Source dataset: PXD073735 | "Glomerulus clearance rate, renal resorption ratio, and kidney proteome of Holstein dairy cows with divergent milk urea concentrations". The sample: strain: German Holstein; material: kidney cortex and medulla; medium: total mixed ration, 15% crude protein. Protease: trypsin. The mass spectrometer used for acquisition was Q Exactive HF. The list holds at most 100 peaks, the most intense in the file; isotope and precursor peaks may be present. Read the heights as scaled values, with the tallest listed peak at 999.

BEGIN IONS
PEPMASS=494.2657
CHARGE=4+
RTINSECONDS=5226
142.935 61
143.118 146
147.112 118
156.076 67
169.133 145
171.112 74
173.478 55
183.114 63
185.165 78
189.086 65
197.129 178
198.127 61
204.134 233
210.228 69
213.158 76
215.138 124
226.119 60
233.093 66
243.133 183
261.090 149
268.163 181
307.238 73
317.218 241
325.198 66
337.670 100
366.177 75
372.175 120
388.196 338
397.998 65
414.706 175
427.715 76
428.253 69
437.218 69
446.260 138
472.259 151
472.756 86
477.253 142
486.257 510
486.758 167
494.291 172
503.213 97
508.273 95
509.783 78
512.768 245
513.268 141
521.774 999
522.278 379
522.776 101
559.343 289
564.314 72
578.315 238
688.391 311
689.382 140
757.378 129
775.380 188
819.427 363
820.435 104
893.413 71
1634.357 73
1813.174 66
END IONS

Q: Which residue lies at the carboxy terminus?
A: Lysine, K.

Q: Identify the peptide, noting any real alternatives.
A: HSAQIHTPVAIMELEIGK (0.99)

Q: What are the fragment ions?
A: 147.112 [y1] | 204.134 [y2] | 317.218 [y3] | 446.260 [y4] | 559.343 [y5] | 688.391 [y6] | 819.427 [y7] | 337.670 [b6++] | 775.380 [b7] | 388.196 [b7++] | 486.257 [b9++] | 521.774 [b10++] | 578.315 [b11++] | 428.253 [y4-H2O] | 757.378 [b7-H2O] | 427.715 [b8-H2O++] | 477.253 [b9-H2O++] | 512.768 [b10-H2O++] | 143.118 [internal VA-CO] | 169.133 [internal PV-CO] | 171.112 [internal VA] | 197.129 [internal PV] | 215.138 [internal EL-CO] | 233.093 [internal ME-CO] | 243.133 [internal EL] | 261.090 [internal ME] | 268.163 [internal PVA] | 372.175 [internal ELE] | 503.213 [internal MELE] | 486.758 [b9++ M+1] | 513.268 [b10-H2O++ M+1] | 522.278 [b10++ M+1] | 522.776 [b10++ M+2] | 820.435 [y7 M+1]

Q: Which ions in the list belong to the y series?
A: y1, y2, y3, y4, y5, y6 and y7.